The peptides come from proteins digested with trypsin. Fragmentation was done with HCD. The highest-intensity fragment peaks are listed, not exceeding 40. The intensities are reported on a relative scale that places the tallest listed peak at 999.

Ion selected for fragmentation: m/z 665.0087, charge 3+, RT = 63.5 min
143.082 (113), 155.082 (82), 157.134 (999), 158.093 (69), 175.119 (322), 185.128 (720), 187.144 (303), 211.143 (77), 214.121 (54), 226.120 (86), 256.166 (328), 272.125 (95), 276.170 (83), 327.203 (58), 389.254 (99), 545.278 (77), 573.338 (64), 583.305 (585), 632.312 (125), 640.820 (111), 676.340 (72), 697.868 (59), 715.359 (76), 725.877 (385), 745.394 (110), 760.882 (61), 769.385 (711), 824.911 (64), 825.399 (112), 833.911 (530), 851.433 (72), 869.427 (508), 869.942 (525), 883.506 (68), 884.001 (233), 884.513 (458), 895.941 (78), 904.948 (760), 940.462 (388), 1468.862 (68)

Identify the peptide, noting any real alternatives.
ALAAESGLDTYRLSGGGAGAR (99%)

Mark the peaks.
175.12 → y1
545.28 → y7
632.31 → y8
745.39 → y9
583.31 → y12++
640.82 → y13++
725.88 → y15++
769.39 → y16++
833.91 → y17++
869.43 → y18++
904.95 → y19++
185.13 → b2
256.17 → b3
327.20 → b4
158.09 → y1-NH3
760.88 → y16-NH3++
824.91 → y17-H2O++
825.40 → y17-NH3++
895.94 → y19-H2O++
157.13 → a2
143.08 → internal AA
272.13 → internal AAE

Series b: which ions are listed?
b2, b3 and b4.